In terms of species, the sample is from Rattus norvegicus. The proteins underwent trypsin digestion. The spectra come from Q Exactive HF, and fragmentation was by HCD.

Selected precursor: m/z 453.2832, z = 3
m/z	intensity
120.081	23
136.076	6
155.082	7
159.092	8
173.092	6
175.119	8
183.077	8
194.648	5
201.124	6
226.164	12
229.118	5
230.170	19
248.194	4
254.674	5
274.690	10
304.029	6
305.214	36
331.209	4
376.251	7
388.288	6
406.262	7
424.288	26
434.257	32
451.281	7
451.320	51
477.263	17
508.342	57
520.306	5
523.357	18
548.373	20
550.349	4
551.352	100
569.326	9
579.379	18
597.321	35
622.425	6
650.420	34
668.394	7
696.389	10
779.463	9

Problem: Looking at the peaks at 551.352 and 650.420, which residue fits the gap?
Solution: The spacing comes out at 99.068. That corresponds to valine (V), residue mass 99.068.

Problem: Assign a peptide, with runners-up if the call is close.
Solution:
#1 [TMTpro]-FVVEAGK[TMTpro], very likely, 95%

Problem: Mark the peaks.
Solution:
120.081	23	immonium F
136.076	6	unknown
155.082	7	unknown
159.092	8	unknown
173.092	6	unknown
175.119	8	unknown
183.077	8	unknown
194.648	5	unknown
201.124	6	internal VE-CO
226.164	12	y1²⁺
229.118	5	internal VE
230.170	19	unknown
248.194	4	unknown
254.674	5	y2²⁺
274.690	10	unknown
304.029	6	unknown
305.214	36	intact tag
331.209	4	unknown
376.251	7	unknown
388.288	6	unknown
406.262	7	unknown
424.288	26	a1
434.257	32	unknown
451.281	7	unknown
451.320	51	y1
477.263	17	unknown
508.342	57	y2
520.306	5	unknown
523.357	18	a2
548.373	20	unknown
550.349	4	unknown
551.352	100	b2
569.326	9	unknown
579.379	18	y3
597.321	35	unknown
622.425	6	a3
650.420	34	b3
668.394	7	unknown
696.389	10	unknown
779.463	9	b4

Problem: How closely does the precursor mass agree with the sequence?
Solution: Theoretical m/z = 453.2827, thus error = +1.1 ppm.